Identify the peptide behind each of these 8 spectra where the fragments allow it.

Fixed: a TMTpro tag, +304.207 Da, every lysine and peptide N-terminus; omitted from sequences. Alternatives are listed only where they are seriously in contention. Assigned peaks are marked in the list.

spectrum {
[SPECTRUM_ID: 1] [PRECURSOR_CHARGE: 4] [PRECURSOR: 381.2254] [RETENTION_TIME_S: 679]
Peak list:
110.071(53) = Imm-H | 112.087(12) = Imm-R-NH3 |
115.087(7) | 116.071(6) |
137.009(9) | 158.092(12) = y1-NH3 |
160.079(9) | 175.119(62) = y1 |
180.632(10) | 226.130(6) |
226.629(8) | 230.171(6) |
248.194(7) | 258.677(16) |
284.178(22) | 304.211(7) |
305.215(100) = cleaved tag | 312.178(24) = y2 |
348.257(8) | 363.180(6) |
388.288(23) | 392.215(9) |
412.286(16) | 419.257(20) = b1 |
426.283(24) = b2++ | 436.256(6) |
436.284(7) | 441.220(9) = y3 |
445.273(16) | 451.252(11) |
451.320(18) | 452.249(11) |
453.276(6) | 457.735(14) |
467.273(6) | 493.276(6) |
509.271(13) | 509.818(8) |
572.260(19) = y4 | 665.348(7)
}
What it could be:
1. NKVMEHR [very high, 99%]

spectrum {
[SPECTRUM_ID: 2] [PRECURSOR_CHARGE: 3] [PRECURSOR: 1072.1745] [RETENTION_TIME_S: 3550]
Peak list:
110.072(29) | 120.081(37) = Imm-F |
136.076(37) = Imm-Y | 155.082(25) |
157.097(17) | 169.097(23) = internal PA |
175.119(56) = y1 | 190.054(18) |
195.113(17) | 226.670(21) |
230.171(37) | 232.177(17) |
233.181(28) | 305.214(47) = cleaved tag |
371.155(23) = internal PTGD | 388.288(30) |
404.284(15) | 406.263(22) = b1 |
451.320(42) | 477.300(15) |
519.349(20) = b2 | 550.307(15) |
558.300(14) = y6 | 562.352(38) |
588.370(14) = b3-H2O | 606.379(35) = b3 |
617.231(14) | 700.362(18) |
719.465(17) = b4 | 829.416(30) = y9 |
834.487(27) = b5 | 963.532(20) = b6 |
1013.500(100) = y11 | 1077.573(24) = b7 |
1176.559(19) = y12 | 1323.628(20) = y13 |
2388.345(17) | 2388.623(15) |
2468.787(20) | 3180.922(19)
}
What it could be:
1. TISIDENMEPSPTGDFYPSPSSPAAGSR [high, 90%]

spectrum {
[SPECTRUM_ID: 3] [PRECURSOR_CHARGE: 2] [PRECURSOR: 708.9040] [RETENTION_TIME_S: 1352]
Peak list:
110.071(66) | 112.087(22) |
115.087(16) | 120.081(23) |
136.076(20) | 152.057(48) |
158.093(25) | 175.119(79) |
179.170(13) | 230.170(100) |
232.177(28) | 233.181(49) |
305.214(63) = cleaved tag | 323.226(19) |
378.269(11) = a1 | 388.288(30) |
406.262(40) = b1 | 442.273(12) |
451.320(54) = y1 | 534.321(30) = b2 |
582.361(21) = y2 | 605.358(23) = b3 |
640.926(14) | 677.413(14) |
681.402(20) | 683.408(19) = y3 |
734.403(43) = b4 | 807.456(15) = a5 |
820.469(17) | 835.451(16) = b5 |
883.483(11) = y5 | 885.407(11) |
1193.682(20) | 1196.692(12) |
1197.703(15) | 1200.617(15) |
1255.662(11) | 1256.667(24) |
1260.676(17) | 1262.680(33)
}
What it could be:
1. TQAETMK [very high, 99%]

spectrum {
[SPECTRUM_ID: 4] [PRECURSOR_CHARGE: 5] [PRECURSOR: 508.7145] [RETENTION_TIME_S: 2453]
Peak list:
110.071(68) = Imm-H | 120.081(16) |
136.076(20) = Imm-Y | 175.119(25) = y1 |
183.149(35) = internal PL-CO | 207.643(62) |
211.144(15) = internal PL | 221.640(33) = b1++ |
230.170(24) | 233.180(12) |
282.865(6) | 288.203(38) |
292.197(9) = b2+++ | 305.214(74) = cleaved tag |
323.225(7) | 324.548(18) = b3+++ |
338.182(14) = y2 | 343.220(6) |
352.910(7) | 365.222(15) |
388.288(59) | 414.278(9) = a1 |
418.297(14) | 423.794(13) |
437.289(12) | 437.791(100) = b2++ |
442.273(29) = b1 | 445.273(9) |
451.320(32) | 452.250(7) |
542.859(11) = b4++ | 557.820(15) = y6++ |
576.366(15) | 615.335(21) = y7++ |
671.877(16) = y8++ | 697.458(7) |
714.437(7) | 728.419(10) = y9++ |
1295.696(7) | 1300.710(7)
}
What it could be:
1. HKPLLIDMNKVYR [very high, 99%]

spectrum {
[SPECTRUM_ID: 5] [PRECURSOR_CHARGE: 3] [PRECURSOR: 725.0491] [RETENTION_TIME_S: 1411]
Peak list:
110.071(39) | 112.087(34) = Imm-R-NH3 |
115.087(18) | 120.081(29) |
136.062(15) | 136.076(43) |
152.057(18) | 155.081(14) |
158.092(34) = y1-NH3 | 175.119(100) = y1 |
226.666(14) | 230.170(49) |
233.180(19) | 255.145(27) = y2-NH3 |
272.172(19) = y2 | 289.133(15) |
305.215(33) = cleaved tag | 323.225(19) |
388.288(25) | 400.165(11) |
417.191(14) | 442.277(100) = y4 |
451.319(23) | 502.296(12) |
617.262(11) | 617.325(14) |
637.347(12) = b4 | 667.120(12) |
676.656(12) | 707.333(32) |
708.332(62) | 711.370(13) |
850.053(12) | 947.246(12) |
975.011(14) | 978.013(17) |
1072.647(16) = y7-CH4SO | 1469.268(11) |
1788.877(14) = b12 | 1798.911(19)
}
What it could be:
1. SSSASSPEM(+15.99)KDGLPR [high, 90%]

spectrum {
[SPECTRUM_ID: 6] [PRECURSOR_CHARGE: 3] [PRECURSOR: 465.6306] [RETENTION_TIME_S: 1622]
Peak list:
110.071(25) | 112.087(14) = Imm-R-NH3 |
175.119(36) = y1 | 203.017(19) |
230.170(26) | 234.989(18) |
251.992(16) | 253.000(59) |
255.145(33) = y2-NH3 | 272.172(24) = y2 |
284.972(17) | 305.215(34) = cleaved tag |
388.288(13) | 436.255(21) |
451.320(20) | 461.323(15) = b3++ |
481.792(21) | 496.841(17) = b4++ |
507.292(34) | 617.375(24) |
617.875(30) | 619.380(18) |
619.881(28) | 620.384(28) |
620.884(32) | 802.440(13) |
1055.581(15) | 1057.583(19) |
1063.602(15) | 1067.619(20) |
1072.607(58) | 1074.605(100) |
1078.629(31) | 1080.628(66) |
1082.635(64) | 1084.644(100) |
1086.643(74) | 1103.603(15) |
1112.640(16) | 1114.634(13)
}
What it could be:
1. IKAAMPR [high, 90%]

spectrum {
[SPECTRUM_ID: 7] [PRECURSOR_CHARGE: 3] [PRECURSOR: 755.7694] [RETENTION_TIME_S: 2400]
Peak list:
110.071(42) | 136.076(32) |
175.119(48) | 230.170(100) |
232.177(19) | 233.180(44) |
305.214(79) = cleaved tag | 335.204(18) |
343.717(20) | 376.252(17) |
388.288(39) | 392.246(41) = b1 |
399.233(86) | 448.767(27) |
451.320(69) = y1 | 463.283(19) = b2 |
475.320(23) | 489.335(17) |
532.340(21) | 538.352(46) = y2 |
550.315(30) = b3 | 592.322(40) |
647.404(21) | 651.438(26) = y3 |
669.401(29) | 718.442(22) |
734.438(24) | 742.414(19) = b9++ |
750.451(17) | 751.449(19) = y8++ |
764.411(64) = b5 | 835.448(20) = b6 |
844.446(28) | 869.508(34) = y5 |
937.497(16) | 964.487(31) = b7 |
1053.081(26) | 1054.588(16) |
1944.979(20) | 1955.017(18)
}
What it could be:
1. SASVDAEKSMLSK [very high, 99%]

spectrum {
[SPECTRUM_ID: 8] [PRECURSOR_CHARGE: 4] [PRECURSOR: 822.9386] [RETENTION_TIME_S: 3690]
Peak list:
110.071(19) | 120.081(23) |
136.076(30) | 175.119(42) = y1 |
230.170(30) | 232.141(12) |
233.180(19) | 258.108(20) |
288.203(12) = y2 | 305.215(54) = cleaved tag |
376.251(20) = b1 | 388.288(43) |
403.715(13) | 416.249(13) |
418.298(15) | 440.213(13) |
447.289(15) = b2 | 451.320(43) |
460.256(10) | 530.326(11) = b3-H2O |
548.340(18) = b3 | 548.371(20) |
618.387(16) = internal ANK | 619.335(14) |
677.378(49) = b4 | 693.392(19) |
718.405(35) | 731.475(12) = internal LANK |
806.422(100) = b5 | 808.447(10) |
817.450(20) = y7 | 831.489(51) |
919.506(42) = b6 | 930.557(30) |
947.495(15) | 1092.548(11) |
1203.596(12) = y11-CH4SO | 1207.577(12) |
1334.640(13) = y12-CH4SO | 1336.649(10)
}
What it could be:
1. AATEELLANKIQMSSM(+15.99)ESQNSLLR [low, 50%]
2. AATEELLANKIQM(+15.99)SSMESQNSLLR [low, 40%]
The peaks do not settle the modification site.

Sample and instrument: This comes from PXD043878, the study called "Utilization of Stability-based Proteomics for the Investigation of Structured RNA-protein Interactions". This one is from Homo sapiens. Digestion: trypsin. Precursors were fragmented using HCD; instrument: Orbitrap Exploris 480.